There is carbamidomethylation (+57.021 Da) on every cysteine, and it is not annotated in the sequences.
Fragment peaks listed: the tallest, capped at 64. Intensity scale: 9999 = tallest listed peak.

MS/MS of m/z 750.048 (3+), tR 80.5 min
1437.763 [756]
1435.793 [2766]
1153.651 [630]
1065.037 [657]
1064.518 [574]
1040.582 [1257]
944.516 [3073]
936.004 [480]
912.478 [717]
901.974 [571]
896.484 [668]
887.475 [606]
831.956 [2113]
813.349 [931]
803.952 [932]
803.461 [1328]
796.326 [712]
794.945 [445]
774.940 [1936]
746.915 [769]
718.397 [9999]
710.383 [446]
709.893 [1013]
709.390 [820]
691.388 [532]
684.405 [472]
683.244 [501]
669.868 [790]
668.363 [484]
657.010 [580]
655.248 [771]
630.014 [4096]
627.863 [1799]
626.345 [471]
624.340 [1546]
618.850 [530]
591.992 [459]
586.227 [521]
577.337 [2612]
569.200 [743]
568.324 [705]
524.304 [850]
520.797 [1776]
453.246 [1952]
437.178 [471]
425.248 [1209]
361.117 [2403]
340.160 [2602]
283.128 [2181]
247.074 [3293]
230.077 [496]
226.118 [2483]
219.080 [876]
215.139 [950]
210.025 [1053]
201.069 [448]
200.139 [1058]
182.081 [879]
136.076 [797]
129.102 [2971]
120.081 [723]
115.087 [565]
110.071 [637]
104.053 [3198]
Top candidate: MDNPQNLPSGSSRVGAIKLTY (confidence 0.99)
PTMs: none
Calculated mass: 2247.1318 Da
Share of listed intensity explained: 64%
Source protein: Pleckstrin homology domain-containing family A member 1 (PLEKHA1, Q9HB21)
Protein positions: 43-63
Observed mass: 2247.122 Da
Annotated peaks: 182.081 (y(1)) | 283.128 (y(2)) | 524.304 (y(4)) | 626.345 (y(12)^2) | 669.868 (y(13)^2) | 1435.793 (y(14)) | 718.397 (y(14)^2) | 774.940 (y(15)^2) | 831.956 (y(16)^2) | 944.516 (y(18)^2) | 630.014 (y(18)^3) | 247.074 (b(2)) | 361.117 (b(3)) | 586.227 (b(5)) | 813.349 (b(7)) | 709.390 (y(14)-H2O^2) | 709.893 (y(14)-NH3^2) | 887.475 (y(17)-NH3^2) | 936.004 (y(18)-NH3^2) | 569.200 (b(5)-NH3) | 683.244 (b(6)-NH3) | 796.326 (b(7)-NH3) | 219.080 (a(2)) | 215.139 (LT internal) | 226.118 (PQ internal) | 230.077 (DN internal) | 340.160 (NPQ internal) | 453.246 (PQNL internal) | 104.053 (imm(M)) | 136.076 (imm(Y))

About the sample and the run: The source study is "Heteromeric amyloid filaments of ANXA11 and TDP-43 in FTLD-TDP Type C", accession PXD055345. The sample is from Homo sapiens. The sample: material: prefrontal cortex, sarkosyl-insoluble filament extract; clinical group: FTLD-TDP type C; extract: sarkosyl-insoluble, chymotrypsin digest; fraction: 1. Enzyme used for proteolysis: chymotrypsin. Run on Q Exactive Plus, fragmented with HCD.